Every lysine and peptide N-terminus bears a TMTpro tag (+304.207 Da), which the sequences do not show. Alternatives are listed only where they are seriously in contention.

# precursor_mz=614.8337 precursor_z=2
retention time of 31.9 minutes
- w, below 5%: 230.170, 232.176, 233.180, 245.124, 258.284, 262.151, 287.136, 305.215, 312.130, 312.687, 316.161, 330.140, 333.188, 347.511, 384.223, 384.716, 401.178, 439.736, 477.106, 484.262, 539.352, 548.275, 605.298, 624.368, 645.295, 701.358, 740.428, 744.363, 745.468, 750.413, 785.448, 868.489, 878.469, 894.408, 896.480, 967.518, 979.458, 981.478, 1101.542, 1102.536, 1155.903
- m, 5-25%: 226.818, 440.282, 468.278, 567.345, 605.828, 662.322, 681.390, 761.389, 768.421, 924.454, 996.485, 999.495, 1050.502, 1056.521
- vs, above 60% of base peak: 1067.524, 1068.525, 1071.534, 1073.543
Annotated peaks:
245.12	y2-17
262.15	y2
287.14	int SQA
305.22	cleaved tag
316.16	y3-17
330.14	int GGSQ
333.19	y3
440.28	a1
468.28	b1
539.35	a2
548.28	y5
567.35	b2
605.30	y6
605.83	prec-18^2
624.37	b3
645.30	y7-17
662.32	y7
681.39	b4
740.43	a5
744.36	y8-17
750.41	b5-18
761.39	y8
768.42	b5
868.49	a6
878.47	b6-18
896.48	b6
967.52	b7
Possible sequences:
* YVGGSQASR (99%)
Elemental formula: C46[13C]7H86N14[15N]2O17 | Theoretical neutral mass: 1227.6532 Da | Share of listed intensity explained: 25% | Bond coverage: 7 of 8 | From protein: Enolase (eno, Q6MPQ2) | Organism: Bdellovibrio bacteriovorus | Precursor neutral mass: 1227.653 Da | Order taken from the database: S8-R9

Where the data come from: The sample was obtained from Bdellovibrio bacteriovorus HD100. Sample details: strain: HD100 and K-12 MG1655; material: cell pellet; genotype: wild type; medium: Ca/HEPES buffer. Peptides were generated by digestion with trypsin. Acquired on Orbitrap Fusion Lumos.